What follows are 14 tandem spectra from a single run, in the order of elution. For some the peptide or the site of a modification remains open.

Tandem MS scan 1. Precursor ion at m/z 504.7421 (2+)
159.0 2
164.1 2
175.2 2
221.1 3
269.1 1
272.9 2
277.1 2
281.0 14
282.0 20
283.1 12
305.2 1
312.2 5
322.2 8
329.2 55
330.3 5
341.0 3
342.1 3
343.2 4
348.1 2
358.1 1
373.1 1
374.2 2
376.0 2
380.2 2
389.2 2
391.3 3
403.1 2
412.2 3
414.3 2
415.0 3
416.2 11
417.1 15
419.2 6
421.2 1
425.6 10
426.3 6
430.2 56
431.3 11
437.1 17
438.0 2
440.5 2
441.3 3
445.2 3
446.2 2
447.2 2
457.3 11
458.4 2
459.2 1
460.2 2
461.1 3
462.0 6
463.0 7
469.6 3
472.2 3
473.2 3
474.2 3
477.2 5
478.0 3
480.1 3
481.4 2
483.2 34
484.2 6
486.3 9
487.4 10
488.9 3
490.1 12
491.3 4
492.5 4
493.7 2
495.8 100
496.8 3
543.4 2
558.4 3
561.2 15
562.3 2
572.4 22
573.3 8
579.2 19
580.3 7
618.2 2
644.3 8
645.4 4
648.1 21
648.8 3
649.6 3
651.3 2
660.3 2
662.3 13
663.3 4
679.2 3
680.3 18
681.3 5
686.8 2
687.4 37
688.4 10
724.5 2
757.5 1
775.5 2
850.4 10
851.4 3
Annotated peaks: 495.8 [precursor-H2O²⁺]; 430.2 [y4]; 329.2 [y3]; 687.4 [y7]; 572.4 [y6]; 579.2 [b6]; 680.3 [b7]; 437.1 [b4]; 561.2 [b6-H2O]; 662.3 [b7-H2O]; 490.1 [b5-H2O]; 431.3 [y4 13C]; 425.6 [y8²⁺]; 688.4 [y7 13C]; 850.4 [y8]; 322.2 [b3]; 573.3 [y6 13C]; 580.3 [b6 13C]; 419.2 [b4-H2O]; 681.3 [b7 13C]; 663.3 [b7-H2O 13C]; 491.3 [b5-H2O 13C]; 412.2 [y4-H2O]; 851.4 [y8 13C]; 562.3 [b6-H2O 13C]; 175.2 [y1]; 438.0 [b4 13C]
Best match: TGYDAATPGR (highly likely, 95%)
Modifications: none
Measured neutral mass: 1007.470 Da

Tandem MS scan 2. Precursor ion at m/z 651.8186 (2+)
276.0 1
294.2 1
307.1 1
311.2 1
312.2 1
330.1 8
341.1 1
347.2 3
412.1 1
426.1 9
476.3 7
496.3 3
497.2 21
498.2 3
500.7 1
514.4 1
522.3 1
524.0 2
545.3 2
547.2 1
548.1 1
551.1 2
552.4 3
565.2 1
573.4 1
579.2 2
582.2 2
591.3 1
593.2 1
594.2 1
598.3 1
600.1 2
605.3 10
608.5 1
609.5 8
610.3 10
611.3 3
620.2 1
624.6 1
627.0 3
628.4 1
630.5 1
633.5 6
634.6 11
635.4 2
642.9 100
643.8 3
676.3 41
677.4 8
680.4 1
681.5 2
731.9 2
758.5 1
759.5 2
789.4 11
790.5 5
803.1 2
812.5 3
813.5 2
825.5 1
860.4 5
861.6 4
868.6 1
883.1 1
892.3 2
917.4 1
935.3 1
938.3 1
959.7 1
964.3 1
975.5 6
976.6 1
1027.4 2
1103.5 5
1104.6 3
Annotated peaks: 642.9 [precursor-H2O²⁺]; 676.3 [y6]; 497.2 [b5-NH3]; 789.4 [y7]; 605.3 [y5]; 610.3 [b6-NH3]; 426.1 [b4-NH3]; 677.4 [y6 13C]; 476.3 [y4]; 975.5 [y9]; 1103.5 [y10]; 790.5 [y7 13C]; 860.4 [y8]; 347.2 [y3]; 496.3 [b5-H2O]; 552.4 [y10²⁺]; 611.3 [b6-NH3 13C]; 1104.6 [y10 13C]; 498.2 [b5-NH3 13C]; 976.6 [y9 13C]
Best match: QAQDAIAEEATR (almost certain, 99%)
Modifications: none
Measured neutral mass: 1301.623 Da

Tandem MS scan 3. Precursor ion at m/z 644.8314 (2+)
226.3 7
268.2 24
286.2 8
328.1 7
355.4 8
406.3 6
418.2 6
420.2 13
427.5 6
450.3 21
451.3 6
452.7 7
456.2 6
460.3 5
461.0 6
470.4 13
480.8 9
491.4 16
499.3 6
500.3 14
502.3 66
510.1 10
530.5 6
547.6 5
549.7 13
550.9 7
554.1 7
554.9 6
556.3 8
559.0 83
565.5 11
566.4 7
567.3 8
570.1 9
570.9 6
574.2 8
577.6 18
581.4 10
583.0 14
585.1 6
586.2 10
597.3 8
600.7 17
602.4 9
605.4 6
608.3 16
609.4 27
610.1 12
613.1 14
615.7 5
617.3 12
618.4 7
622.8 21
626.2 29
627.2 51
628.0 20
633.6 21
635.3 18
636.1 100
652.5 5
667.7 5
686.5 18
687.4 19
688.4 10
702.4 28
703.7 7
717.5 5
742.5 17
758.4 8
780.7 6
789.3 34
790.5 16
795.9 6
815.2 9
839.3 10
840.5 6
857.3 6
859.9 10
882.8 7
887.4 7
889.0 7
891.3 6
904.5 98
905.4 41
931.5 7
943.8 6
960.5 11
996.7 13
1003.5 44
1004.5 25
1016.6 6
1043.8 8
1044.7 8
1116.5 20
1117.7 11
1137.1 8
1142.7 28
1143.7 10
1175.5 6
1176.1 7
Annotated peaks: 636.1 [precursor-H2O²⁺]; 904.5 [y8]; 559.0 [y10²⁺]; 502.3 [y9²⁺]; 1003.5 [y9]; 905.4 [y8 13C]; 789.3 [y7]; 702.4 [y6]; 1142.7 [b11]; 609.4 [y11²⁺]; 1004.5 [y9 13C]; 268.2 [b3-H2O]; 450.3 [y4]; 1116.5 [y10]; 500.3 [b5]; 565.5 [y5]; 839.3 [b8]; 1143.7 [b11 13C]; 286.2 [b3]; 887.4 [y8-NH3]; 452.7 [y8²⁺]; 840.5 [b8 13C]; 451.3 [y4 13C]
Best match: ATIVDSHDGFVK (almost certain, 99%)
Modifications: none
Measured neutral mass: 1287.648 Da

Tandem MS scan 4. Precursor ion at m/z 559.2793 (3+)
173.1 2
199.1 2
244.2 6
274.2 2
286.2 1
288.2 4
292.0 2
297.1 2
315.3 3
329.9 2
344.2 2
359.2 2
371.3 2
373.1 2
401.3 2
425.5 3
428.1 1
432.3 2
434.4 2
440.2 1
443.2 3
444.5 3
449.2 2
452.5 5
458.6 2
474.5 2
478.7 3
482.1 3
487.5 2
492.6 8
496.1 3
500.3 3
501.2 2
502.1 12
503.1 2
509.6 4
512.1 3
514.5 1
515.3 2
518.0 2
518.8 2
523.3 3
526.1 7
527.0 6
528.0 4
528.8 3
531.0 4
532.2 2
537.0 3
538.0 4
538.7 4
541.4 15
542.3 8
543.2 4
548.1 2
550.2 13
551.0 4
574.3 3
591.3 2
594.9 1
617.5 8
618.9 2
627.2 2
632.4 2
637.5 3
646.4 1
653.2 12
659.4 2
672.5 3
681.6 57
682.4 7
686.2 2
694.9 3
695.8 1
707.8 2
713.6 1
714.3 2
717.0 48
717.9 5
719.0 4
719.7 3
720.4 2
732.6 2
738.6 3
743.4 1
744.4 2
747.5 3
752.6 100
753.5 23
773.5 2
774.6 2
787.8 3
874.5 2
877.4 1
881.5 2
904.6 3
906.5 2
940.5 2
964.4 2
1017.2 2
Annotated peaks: 752.6 [y14²⁺]; 681.6 [y12²⁺]; 717.0 [y13²⁺]; 653.2 [y11²⁺]; 502.1 [y14³⁺]; 617.5 [y10²⁺]; 244.2 [b3]; 288.2 [y2]; 315.3 [b4]; 443.2 [b6]; 173.1 [b2]
Best match: TAAAGASEEELRSDLR (almost certain, 99%)
Modifications: none
Measured neutral mass: 1674.816 Da

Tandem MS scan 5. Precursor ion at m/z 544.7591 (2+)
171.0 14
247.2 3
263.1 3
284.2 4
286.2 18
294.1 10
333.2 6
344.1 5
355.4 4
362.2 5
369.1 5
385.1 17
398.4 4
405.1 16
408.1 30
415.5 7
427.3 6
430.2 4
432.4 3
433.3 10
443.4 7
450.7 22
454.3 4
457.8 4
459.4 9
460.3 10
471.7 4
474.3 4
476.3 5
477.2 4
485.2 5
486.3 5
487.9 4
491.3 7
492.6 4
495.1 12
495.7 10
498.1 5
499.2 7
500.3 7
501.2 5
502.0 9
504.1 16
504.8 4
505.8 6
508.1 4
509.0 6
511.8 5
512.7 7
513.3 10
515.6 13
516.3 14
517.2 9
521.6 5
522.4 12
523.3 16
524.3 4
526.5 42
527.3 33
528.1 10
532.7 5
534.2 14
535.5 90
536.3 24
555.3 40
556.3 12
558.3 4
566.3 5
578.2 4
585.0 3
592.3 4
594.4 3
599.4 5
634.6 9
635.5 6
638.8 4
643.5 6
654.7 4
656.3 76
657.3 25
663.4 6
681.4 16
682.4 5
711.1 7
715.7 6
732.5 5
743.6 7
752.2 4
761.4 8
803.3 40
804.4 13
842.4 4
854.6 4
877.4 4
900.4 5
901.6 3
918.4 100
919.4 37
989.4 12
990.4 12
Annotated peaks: 918.4 [y7]; 535.5 [precursor-H2O²⁺]; 656.3 [y5]; 803.3 [y6]; 555.3 [y4]; 919.4 [y7 13C]; 408.1 [y3]; 657.3 [y5 13C]; 286.2 [b3]; 681.4 [b6]; 171.0 [b2]; 534.2 [b5]; 804.4 [y6 13C]; 495.1 [y8²⁺]; 556.3 [y4 13C]; 989.4 [y8]; 433.3 [b4]; 294.1 [y2]; 900.4 [y7-H2O]; 682.4 [b6 13C]; 901.6 [y7-H2O 13C]
Best match: VADFTFNM(ox)K (almost certain, 99%)
Modifications: oxidation on M8
Measured neutral mass: 1087.504 Da

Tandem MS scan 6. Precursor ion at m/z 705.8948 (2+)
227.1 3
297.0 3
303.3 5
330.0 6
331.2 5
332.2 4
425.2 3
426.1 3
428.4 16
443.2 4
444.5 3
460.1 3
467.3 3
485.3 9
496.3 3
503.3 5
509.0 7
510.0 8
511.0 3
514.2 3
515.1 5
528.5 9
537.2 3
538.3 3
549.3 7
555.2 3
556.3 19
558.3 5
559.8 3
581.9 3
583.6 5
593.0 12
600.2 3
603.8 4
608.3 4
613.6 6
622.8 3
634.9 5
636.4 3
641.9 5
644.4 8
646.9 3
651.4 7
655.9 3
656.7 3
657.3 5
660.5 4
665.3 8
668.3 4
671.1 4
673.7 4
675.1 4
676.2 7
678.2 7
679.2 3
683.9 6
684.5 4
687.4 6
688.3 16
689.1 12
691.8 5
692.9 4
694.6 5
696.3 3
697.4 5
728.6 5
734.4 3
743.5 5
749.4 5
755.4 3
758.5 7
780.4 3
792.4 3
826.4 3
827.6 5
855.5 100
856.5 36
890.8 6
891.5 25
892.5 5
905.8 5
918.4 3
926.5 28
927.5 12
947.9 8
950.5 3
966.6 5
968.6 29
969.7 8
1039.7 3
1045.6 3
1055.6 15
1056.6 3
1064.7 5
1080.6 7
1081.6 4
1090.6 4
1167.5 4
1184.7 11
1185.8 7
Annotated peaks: 855.5 [y8]; 856.5 [y8 13C]; 926.5 [y9]; 556.3 [b5]; 428.4 [y8²⁺]; 1055.6 [y10]; 593.0 [y11²⁺]; 927.5 [y9 13C]; 1184.7 [y11]; 485.3 [b4]; 528.5 [y10²⁺ or a5]; 1185.8 [y11 13C]; 758.5 [y7]; 1080.6 [b10]; 558.3 [y5]; 331.2 [y3]; 1081.6 [b10 13C]; 1056.6 [y10 13C]; 467.3 [b4-H2O]
Best match: LIEEAPSLQVSPK (highly likely, 95%)
Modifications: none
Measured neutral mass: 1409.775 Da

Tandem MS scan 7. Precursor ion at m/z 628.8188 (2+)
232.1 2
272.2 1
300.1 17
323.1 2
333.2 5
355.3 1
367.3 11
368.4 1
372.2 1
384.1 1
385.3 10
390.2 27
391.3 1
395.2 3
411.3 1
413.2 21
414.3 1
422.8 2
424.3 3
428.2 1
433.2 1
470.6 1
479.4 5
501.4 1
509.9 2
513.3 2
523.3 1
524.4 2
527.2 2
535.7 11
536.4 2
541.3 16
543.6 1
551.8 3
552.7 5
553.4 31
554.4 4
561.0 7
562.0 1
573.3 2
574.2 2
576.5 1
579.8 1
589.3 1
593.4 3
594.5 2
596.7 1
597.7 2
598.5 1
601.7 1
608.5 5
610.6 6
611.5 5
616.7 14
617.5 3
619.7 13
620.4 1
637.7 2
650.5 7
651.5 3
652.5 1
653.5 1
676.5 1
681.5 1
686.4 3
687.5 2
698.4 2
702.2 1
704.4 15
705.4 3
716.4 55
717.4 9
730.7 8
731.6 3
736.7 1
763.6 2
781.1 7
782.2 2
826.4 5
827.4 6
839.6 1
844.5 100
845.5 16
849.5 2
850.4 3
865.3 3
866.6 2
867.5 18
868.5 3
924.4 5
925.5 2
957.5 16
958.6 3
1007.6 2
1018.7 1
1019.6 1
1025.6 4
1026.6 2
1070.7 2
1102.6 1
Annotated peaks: 844.5 [y7]; 716.4 [y6]; 553.4 [y5]; 390.2 [y4]; 413.2 [b4]; 867.5 [b7]; 300.1 [b3]; 845.5 [y7 13C]; 957.5 [y8]; 541.3 [b5]; 704.4 [b6]; 619.7 [precursor-H2O²⁺]; 535.7 [y9²⁺]; 385.3 [a4]; 717.4 [y6 13C]; 827.4 [y7-NH3]; 479.4 [y8²⁺]; 826.4 [y7-H2O]; 333.2 [y3]; 924.4 [b8]; 554.4 [y5 13C]; 1025.6 [b9]; 395.2 [b4-H2O]; 958.6 [y8 13C]; 705.4 [b6 13C]; 868.5 [b7 13C]; 686.4 [b6-H2O]; 593.4 [y10²⁺]; 850.4 [b7-NH3]; 849.5 [b7-H2O]; 1070.7 [y9]; 232.1 [y2]; 1007.6 [b9-H2O]; 698.4 [y6-H2O]; 1026.6 [b9 13C]; 925.5 [b8 13C]; 391.3 [y4 13C]; 414.3 [b4 13C]
Best match: ADLIQYYGTGR (almost certain, 99%)
Modifications: none
Measured neutral mass: 1255.623 Da

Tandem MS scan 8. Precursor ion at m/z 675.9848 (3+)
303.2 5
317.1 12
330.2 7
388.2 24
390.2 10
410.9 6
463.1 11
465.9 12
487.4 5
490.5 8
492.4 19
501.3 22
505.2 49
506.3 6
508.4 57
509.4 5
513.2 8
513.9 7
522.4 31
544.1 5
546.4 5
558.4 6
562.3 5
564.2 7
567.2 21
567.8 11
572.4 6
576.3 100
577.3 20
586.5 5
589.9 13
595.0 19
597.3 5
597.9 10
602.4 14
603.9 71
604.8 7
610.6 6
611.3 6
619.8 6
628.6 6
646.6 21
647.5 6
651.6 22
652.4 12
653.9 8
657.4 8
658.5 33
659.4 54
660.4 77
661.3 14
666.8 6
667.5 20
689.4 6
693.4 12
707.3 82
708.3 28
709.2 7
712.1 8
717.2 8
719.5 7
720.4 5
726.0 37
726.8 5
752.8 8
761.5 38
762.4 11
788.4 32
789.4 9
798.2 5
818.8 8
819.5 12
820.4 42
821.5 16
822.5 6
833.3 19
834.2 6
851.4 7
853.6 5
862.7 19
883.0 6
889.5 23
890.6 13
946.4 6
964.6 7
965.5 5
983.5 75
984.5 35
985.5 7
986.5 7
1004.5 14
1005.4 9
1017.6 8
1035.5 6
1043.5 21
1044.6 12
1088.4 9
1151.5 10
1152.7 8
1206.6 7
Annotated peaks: 576.3 [y6]; 707.3 [y7]; 660.4 [b12²⁺]; 983.5 [y9]; 603.9 [b11²⁺]; 505.2 [y5]; 820.4 [y8]; 761.5 [b14²⁺]; 726.0 [b13²⁺]; 984.5 [y9 13C]; 522.4 [b10²⁺]; 708.3 [y7 13C]; 501.3 [b5]; 1043.5 [b10]; 577.3 [y6 13C]; 492.4 [y9²⁺]; 595.0 [b11-H2O²⁺]; 833.3 [b8]; 862.7 [b16²⁺]; 821.5 [y8 13C]; 1044.6 [b10 13C]; 465.9 [b9²⁺]; 390.2 [y4]; 1206.6 [b11]; 572.4 [b6]; 834.2 [b8 13C]; 506.3 [y5 13C]; 689.4 [y7-H2O]; 597.3 [y11²⁺]; 303.2 [y3]
Best match: ADKEGAM(ox)NPIYIMADSGAR (almost certain, 99%)
Modifications: oxidation on M7
Measured neutral mass: 2024.933 Da

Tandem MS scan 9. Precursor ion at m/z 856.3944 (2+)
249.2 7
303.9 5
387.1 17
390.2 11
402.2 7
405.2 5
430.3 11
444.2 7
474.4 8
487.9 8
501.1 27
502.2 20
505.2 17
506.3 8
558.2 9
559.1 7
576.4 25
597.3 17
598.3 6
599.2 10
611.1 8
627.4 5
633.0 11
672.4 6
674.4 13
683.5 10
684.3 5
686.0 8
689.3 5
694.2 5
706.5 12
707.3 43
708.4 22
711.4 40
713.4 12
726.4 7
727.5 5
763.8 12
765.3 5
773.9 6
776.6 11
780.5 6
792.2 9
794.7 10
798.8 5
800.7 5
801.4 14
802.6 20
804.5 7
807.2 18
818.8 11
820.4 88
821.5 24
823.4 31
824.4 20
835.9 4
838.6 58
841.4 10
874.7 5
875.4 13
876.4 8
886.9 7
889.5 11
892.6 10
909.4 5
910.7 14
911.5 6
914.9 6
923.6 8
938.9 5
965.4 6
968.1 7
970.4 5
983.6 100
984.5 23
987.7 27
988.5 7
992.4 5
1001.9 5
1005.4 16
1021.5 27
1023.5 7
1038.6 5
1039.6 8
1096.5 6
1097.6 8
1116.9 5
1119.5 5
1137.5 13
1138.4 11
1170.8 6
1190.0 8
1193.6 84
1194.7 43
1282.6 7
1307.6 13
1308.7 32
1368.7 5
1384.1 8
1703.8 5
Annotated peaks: 983.6 [y9]; 820.4 [y8]; 1193.6 [y11]; 707.3 [y7]; 1194.7 [y11 13C]; 711.4 [b7-H2O]; 501.1 [b5-H2O]; 576.4 [y6]; 821.5 [y8 13C]; 984.5 [y9 13C]; 708.4 [y7 13C]; 505.2 [y5]; 597.3 [y11²⁺]; 387.1 [b4-H2O]; 1005.4 [b9]; 1307.6 [y12]; 875.4 [b8-NH3]; 763.8 [y14²⁺]; 390.2 [y4]; 599.2 [b6-NH3]; 558.2 [y6-H2O]; 792.2 [y15²⁺]; 876.4 [b8-NH3 13C]; 988.5 [b9-NH3]; 1096.5 [y10]; 965.4 [y9-H2O]; 405.2 [b4]; 689.3 [y7-H2O]; 1119.5 [b10-NH3]
Best match: EGAM(ox)NPIYIMADSGAR (almost certain, 99%)
Modifications: oxidation on M4
Measured neutral mass: 1710.774 Da

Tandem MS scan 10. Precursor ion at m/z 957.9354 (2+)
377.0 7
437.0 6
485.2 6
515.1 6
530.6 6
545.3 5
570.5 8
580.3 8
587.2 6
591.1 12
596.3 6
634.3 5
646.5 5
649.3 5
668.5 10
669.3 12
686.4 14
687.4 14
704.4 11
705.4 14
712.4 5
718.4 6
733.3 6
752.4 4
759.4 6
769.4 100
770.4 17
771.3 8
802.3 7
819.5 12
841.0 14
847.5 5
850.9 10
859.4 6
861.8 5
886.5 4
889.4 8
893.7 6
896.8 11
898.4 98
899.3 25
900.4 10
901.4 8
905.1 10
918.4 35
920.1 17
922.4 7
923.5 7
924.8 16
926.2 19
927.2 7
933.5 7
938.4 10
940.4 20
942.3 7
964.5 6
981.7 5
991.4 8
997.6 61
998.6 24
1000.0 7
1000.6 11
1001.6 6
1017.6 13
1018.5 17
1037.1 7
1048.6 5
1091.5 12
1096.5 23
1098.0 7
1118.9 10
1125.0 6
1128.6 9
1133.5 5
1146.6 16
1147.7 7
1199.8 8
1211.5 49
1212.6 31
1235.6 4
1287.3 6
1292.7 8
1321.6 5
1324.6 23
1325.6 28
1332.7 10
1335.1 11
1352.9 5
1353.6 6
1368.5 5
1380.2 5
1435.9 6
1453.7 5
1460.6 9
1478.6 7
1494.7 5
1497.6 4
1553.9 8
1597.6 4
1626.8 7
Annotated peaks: 769.4 [y6]; 898.4 [y7]; 997.6 [y8]; 1211.5 [y10]; 918.4 [b8]; 1212.6 [y10 13C]; 899.3 [y7 13C]; 998.6 [y8 13C]; 1096.5 [y9]; 1324.6 [y11]; 770.4 [y6 13C]; 1146.6 [b10]; 687.4 [b6-NH3]; 686.4 [b6-H2O]; 1017.6 [b9]; 819.5 [b7]; 591.1 [b5]; 704.4 [b6]; 1000.6 [b9-NH3]; 1332.7 [b12-H2O]; 1460.6 [b13-H2O]; 1128.6 [b10-H2O]; 1553.9 [y13]; 1147.7 [b10 13C]; 802.3 [b7-NH3]; 1478.6 [b13]; 1001.6 [b9-NH3 13C]; 712.4 [y5]; 752.4 [y6-NH3]
Best match: TMETQLDVVEGM(ox)QFDR (almost certain, 99%)
Modifications: oxidation on M12
Measured neutral mass: 1913.856 Da

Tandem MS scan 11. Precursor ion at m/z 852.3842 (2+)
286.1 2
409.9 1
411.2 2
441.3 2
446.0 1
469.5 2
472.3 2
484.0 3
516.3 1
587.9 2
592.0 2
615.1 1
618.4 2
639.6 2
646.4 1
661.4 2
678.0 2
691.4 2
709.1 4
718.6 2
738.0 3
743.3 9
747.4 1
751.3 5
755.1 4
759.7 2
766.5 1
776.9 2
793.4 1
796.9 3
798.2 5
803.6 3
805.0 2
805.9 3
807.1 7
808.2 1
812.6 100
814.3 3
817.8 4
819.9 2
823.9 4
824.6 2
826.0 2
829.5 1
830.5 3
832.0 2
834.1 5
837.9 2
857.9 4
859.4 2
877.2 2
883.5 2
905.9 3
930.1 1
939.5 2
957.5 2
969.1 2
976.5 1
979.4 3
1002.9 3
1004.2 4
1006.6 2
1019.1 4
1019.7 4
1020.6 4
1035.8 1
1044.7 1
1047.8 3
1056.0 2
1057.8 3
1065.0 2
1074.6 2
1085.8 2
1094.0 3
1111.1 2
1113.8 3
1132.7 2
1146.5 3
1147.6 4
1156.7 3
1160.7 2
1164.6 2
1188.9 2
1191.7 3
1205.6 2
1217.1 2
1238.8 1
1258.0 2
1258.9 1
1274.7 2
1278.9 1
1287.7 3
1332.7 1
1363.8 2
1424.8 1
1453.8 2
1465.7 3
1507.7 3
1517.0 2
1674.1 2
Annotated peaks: nothing assigned
Best match: unknown
Measured neutral mass: 1702.754 Da

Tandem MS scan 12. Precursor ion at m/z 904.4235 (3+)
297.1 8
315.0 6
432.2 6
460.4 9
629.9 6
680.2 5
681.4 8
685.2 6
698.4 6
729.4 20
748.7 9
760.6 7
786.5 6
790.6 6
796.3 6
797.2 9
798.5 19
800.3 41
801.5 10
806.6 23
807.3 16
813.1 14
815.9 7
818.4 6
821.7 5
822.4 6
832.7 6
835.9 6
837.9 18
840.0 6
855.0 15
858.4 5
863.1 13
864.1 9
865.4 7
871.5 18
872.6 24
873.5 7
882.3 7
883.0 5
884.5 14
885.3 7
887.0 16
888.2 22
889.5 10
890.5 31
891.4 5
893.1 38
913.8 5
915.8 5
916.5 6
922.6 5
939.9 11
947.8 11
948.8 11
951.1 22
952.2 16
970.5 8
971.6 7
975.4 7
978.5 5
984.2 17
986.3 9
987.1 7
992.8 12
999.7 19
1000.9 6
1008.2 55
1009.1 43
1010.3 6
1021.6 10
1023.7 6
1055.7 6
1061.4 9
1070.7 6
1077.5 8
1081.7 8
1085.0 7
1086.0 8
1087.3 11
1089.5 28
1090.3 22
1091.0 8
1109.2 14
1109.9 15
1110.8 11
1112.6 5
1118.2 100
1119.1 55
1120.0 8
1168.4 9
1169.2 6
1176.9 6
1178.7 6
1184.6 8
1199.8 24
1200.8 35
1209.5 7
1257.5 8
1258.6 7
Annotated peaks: nothing assigned
Best match: no peptide assigned
Measured neutral mass: 2710.249 Da

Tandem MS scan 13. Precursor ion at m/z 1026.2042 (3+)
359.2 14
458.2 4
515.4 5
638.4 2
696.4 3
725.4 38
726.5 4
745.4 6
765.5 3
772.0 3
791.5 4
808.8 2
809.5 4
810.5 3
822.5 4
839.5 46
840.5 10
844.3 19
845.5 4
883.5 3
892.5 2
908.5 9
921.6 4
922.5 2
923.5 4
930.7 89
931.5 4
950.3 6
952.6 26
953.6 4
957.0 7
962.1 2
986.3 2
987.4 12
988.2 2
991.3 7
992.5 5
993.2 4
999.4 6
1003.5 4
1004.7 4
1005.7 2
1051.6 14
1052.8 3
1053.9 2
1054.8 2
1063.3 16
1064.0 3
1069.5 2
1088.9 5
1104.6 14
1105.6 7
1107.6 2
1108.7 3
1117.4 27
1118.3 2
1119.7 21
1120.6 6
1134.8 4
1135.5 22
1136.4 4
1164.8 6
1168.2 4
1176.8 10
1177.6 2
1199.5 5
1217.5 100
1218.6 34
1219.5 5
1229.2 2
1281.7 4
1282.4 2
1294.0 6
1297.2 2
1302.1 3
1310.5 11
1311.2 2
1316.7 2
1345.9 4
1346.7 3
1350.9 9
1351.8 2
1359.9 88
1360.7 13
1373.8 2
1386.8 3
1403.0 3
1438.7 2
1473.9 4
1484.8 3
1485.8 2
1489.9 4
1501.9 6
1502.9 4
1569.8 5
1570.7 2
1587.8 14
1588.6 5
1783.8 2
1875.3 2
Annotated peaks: 1217.5 [b10]; 930.7 [y18²⁺]; 1359.9 [b25²⁺]; 839.5 [y8]; 725.4 [y7]; 1218.6 [b10 13C]; 1117.4 [y21²⁺]; 952.6 [y9]; 1119.7 [b20²⁺]; 844.3 [b7]; 1063.3 [b19²⁺]; 359.2 [y3]; 1587.8 [b14]; 1051.6 [y10]; 1104.6 [b9]; 987.4 [y19²⁺]; 1310.5 [b24²⁺]; 840.5 [y8 13C]; 1176.8 [b21²⁺]; 1350.9 [b25-H2O²⁺]; 957.0 [b17²⁺]; 1105.6 [b9 13C]; 745.4 [y14²⁺]; 1164.8 [y11]; 1588.6 [b14 13C]; 1199.5 [b10-H2O]; 515.4 [y5]; 921.6 [y18-H2O²⁺]; 953.6 [y9 13C]; 726.5 [y7 13C]; 845.5 [b7 13C]; 458.2 [y4]; 1281.7 [b23²⁺]; 1489.9 [y14]; 1052.8 [y10 13C]; 1783.8 [b16]
Best match: ILPEEDM(ox)PYLPDGTPVEIVLNPLGVPSR (highly likely, 90%)
Modifications: oxidation on M7
Measured neutral mass: 3075.591 Da

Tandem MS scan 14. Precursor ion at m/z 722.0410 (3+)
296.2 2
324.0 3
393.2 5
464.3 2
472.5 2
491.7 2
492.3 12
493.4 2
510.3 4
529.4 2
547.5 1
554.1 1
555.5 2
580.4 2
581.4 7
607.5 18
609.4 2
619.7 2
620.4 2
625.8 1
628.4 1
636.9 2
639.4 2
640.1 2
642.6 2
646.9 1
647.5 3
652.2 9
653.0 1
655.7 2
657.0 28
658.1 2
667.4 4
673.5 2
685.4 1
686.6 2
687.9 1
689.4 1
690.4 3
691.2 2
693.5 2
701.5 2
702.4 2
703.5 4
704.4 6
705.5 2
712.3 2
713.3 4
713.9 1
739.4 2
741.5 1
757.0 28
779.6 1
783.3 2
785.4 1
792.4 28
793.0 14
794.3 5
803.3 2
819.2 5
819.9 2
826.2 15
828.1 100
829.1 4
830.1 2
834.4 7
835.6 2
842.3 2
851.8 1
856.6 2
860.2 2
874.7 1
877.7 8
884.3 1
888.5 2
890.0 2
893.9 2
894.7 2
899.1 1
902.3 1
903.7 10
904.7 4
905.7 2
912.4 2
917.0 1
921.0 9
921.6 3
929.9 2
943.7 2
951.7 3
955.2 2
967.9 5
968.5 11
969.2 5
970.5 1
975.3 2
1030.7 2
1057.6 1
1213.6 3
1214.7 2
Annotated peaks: 828.1 [y15²⁺]; 657.0 [y11²⁺]; 757.0 [y13²⁺]; 792.4 [y14²⁺]; 607.5 [y10²⁺]; 492.3 [b5-H2O]; 921.0 [y17²⁺]; 652.2 [b7]; 877.7 [y16²⁺]; 834.4 [b9-H2O]; 581.4 [b6]; 393.2 [b4-H2O]; 510.3 [b5]; 713.3 [y12²⁺]; 1213.6 [y10]; 951.7 [b10]; 493.4 [b5-H2O 13C]; 1214.7 [y10 13C]; 835.6 [b9-H2O 13C]
Best match: (pyro)-QLVSVAASLVPFLEHDDANR (almost certain, 99%)
Modifications: cyclisation to pyroglutamate on the N-terminus
Measured neutral mass: 2163.101 Da

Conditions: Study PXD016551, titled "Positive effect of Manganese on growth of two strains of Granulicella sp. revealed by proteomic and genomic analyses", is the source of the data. The sample originates from Granulicella sp. Experimental condition: strain: WH15; genome: CP042596; material: cells (cytosolic protein extract); time: day 4 of growth; medium: PSYL5 medium. Proteins were proteolysed with trypsin. Measured on LTQ Orbitrap Velos (CID). MS2 resolution: low (0.5 m/z tolerance).